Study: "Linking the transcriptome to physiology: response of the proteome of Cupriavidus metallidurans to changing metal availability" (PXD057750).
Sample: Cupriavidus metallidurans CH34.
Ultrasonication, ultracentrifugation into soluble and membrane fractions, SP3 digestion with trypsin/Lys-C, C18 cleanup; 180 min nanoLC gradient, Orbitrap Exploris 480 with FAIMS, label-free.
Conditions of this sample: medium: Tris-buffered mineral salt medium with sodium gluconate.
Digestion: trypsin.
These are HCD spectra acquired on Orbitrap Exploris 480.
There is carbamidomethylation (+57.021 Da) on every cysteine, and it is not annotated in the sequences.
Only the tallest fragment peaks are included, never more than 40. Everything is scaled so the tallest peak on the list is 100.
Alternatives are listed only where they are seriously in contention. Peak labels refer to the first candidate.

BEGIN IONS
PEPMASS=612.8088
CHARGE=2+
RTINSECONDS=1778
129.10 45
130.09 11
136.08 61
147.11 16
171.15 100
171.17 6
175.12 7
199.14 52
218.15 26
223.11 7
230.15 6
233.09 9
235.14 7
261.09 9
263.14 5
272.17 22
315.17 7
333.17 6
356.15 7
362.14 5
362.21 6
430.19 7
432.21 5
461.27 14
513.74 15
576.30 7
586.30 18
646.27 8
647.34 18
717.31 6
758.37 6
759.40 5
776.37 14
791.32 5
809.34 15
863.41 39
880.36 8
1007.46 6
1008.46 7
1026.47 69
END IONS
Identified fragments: y1 = 147.11, y2 = 218.15, y3 = 333.17, y4 = 461.27, y5 = 576.30, y6 = 647.34, y7 = 776.37, y8 = 863.41, y8(2+) = 432.21, y9 = 1026.47, y9(2+) = 513.74, b2 = 199.14, b3 = 362.21, b9 = 1007.46, y1-H2O = 129.10, y1-NH3 = 130.09, y3-H2O = 315.17, y7-H2O = 758.37, y9-H2O = 1008.46, a2 = 171.15, VY-CO internal = 235.14, VY internal = 263.14, ADKD internal = 430.19, immonium Y = 136.08
Ranking:
  VVYSEADKDAK | 0.99
Mods: none | Calculated monoisotopic mass: 1223.6034 Da | Explained intensity: 79% | Cleavages seen: 9 of 10 | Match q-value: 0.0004 | Specificity: one end was not made by the enzyme | Order not fixed by the main ion series: none